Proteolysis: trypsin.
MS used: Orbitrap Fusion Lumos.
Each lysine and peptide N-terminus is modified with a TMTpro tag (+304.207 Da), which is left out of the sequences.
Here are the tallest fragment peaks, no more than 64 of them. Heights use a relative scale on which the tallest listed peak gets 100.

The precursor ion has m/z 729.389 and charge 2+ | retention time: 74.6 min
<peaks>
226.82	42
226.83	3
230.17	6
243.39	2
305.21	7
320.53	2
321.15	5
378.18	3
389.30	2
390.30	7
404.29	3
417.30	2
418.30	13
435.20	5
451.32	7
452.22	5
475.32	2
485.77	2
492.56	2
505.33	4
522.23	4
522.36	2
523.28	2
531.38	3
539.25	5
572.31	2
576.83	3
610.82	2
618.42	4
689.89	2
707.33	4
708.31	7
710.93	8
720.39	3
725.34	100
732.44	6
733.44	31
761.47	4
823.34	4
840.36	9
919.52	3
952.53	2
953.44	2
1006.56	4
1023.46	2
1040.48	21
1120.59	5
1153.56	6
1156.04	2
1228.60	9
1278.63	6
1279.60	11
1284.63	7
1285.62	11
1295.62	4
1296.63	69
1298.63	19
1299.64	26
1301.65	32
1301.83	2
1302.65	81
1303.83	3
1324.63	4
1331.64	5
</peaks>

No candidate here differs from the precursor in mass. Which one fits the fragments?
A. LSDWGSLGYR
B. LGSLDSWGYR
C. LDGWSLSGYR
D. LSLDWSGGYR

The peptide is LSLDWSGGYR (D). In terms of matched b and y ions, the counts are 5 for A, 4 for B, 3 for C and 13 for D.

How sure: 99%
Labelled peaks: whole tag = 305.21; y2-NH3 = 321.15; y3-NH3 = 378.18; a1 = 390.30; b1 = 418.30; y4-NH3 = 435.20; y4 = 452.22; b2 = 505.33; y5-NH3 = 522.23; y5 = 539.25; b3 = 618.42; y6-H2O = 707.33; y6-NH3 = 708.31; prec-H2O^2+ = 720.39; y6 = 725.34; b4 = 733.44; y7-NH3 = 823.34; y7 = 840.36; b5 = 919.52; y8 = 953.44; b6 = 1006.56; y9 = 1040.48; b8 = 1120.59